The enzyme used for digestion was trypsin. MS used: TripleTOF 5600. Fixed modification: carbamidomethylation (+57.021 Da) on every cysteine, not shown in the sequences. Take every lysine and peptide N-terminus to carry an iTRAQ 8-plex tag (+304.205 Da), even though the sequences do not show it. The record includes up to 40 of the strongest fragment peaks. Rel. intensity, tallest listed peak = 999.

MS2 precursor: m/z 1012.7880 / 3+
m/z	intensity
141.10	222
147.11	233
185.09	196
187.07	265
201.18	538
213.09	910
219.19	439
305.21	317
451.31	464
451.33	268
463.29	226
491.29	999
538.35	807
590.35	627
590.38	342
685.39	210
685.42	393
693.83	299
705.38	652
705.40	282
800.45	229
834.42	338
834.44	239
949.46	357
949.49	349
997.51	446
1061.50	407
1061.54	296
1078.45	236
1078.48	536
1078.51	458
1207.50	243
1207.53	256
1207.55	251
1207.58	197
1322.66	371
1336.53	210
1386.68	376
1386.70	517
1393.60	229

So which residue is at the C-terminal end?
Lysine (K).

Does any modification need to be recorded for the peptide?
Yes (oxidation on M18).

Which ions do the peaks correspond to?
187.07 -> int. EG, 305.21 -> whole tag, 451.31 -> y1, 463.29 -> a1, 491.29 -> b1, 538.35 -> y2, 590.35 -> b2, 685.42 -> y3, 705.38 -> b3, 800.45 -> y4, 834.42 -> b4, 949.46 -> b5, 997.51 -> y7-CH4SO, 1061.54 -> y7, 1078.51 -> b6, 1207.55 -> b7, 1386.68 -> y10, 1393.60 -> b9

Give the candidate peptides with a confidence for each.
WVDEDEEEGAGEPDLGGM[+15.9949]DFSK, probability 99%

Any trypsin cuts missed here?
No.

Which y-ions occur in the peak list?
y1, y2, y3, y4, y7 and y10.